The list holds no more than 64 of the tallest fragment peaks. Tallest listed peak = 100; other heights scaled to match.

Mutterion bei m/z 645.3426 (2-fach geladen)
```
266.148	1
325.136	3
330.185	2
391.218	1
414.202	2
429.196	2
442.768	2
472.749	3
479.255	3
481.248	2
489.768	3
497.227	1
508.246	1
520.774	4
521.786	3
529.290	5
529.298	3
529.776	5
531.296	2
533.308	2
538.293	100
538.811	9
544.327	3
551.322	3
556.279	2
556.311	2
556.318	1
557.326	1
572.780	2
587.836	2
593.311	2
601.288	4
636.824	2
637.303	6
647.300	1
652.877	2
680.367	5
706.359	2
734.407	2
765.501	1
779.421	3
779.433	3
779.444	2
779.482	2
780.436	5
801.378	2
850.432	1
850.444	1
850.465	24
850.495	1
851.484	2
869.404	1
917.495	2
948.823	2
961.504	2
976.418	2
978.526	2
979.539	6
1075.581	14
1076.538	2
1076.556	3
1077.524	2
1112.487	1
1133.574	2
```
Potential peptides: {"DVPQAVEEFKK": "99%"}
Elemental formula: C58H92N14O19 | Calculated monoisotopic mass: 1288.6663 Da | Precursor mass error: +3.4 ppm | Bonds covered: 7 of 10 | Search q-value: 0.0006 | Protein's organism: Candidatus Lokiarchaeum | Order not shown by the fragments: E8-K11
Identified fragments: y(8)-NH3++ at 481.248 | y(8)++ at 489.768 | y(9)-H2O++ at 529.290 | y(9)-NH3++ at 529.776 | y(4)-H2O at 533.308 | y(9)++ at 538.293 | y(4) at 551.322 | y(10)++ at 587.836 | prec-NH3++ at 636.824 | y(5) at 680.367 | y(6) at 779.433 | y(7) at 850.465 | y(8)-NH3 at 961.504 | y(8) at 978.526 | y(9) at 1075.581

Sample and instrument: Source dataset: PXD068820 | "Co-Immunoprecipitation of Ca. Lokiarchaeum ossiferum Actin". Sample species: Candidatus Lokiarchaeum ossiferum. Recorded for this sample: material: formaldehyde-crosslinked cell lysate; treatment: IgG beads (control); extract: immunoprecipitation, on-bead digest. Proteolysis was carried out with trypsin. Run on timsTOF HT.